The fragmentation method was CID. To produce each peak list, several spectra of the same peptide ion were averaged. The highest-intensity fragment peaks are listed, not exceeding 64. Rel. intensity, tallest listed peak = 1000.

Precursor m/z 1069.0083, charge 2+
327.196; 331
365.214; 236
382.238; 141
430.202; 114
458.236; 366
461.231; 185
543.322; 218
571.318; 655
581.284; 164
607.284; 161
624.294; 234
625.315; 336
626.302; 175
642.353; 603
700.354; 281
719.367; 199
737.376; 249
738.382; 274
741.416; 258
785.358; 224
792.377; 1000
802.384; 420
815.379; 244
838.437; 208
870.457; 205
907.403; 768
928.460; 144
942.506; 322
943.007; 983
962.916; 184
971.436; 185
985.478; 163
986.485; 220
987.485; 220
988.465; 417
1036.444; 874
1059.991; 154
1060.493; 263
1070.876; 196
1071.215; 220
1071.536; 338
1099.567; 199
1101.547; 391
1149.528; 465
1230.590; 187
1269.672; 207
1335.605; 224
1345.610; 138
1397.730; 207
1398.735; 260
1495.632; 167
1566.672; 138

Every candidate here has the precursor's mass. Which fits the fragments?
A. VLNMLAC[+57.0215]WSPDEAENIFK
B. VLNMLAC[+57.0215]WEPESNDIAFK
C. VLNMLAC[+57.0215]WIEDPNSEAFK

Option C: VLNMLAC[+57.0215]WIEDPNSEAFK. Counting the matched b and y ions gives 11 for A, 12 for B and 19 for C.

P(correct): 0.99
Fragment ions: 792.377 is y7, 1036.444 is y9, 907.403 is y8, 571.318 is b5, 642.353 is b6, 1149.528 is y10, 802.384 is b7, 988.465 is b8, 1101.547 is b9, 458.236 is b4, 327.196 is b3, 1060.493 is precursor-NH3^2+, 365.214 is y3, 785.358 is b7-NH3, 1335.605 is y11, 543.322 is a5, 1230.590 is b10, 971.436 is b8-NH3, 962.916 is y16^2+, 1495.632 is y12, 581.284 is y5, 1059.991 is precursor-H2O^2+, 1345.610 is b11, 1566.672 is y13, 430.202 is int(NMLA)